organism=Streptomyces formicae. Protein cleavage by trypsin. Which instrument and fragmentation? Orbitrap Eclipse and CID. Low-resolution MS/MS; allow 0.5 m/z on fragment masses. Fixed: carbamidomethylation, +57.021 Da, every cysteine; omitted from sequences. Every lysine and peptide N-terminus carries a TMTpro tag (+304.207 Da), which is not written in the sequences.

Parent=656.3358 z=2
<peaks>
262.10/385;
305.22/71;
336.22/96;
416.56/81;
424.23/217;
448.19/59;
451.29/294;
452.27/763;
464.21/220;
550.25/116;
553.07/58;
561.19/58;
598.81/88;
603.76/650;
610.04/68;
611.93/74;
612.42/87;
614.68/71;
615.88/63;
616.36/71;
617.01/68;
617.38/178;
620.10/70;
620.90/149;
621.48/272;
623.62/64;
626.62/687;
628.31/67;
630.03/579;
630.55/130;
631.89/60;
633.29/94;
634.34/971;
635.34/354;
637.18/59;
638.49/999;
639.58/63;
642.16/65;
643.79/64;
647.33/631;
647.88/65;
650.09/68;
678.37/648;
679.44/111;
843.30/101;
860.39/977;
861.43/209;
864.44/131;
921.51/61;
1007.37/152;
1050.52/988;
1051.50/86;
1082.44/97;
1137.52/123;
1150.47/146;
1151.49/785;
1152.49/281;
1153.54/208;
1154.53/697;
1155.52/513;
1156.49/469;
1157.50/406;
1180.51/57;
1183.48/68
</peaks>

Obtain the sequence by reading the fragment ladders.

The precursor at m/z 656.3358, charge 2+, has a neutral mass of 1310.657 Da.

We read the y series from the C-terminus, starting from water plus a proton (19.018):
y2 262.10: +243.08 = a gap (could be D + Q, or E + N, or G + W, or R + S, in either order)
y 448.19: +186.09 = a gap (could be W, or A + D, or E + G, or S + V, in either order)
y 634.34: +186.15 = W
y 860.39: +226.05 = a gap (could be E + P, or L/I + L/I, in either order)
Gap between the last y ion and the whole peptide (MH+): 451.27 = F with the terminal +304.21

From a start of one proton (1.007), the b ions read from the N-terminal end:
b1 452.27: +451.26 = F with the terminal +304.21
b3 678.37: +226.10 = a gap (could be E + P, or L/I + L/I, in either order)
b4 864.44: +186.07 = W
b5 921.51: +57.07 = G
b6 1050.52: +129.01 = E
b7 1137.52: +87.00 = S
(MH+ - H2O) less the final b ion: 156.13 = R

Partial sequence: F[226.10 Da]WGESR.

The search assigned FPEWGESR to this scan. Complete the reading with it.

PE weighs 226.095, for the gap of 226.10.
The whole peptide comes to 1310.658 Da, against 1310.657 measured.

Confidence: 99%
Fragment assignments: 262.10 (y2+), 448.19 (y4+), 634.34 (y5+), 860.39 (y7+), 452.27 (b1+), 678.37 (b3+), 864.44 (b4+), 921.51 (b5+), 1050.52 (b6+), 1137.52 (b7+), 616.36 (y5-H2O+), 843.30 (y7-NH3+), 424.23 (a1+), 647.33 (p-H2O++), 635.34 (y5+ isotope), 679.44 (b3+ isotope), 861.43 (y7+ isotope), 1051.50 (b6+ isotope)